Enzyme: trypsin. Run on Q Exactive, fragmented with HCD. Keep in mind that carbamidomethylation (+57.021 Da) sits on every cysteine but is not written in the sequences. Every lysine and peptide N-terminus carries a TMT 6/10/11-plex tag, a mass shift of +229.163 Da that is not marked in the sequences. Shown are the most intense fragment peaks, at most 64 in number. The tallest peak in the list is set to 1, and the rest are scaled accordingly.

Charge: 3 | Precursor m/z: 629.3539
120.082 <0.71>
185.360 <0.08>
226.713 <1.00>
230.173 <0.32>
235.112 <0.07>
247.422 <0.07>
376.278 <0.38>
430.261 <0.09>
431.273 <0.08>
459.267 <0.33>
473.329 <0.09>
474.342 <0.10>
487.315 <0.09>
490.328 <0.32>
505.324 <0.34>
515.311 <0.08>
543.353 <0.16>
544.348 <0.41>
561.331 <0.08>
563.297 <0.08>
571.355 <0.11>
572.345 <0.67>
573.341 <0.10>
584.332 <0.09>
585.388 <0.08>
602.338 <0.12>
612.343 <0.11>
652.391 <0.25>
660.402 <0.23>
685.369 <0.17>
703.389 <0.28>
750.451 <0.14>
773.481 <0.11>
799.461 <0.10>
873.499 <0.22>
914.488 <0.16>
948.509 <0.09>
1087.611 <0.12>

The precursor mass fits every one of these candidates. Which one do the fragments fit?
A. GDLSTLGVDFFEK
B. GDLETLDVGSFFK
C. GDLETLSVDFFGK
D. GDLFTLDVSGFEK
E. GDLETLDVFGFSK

Choose A, GDLSTLGVDFFEK. Compare the matched b and y ions: 10 for A, 2 for B, 2 for C, 4 for D and 2 for E.

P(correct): 0.99
Explained peaks:
376.278: y1
505.324: y2
652.391: y3
799.461: y4
914.488: y5
515.311: b3
602.338: b4
703.389: b5
873.499: b7
1087.611: b9
584.332: b4-H2O
685.369: b5-H2O
487.315: a3
120.082: F immonium
230.173: whole tag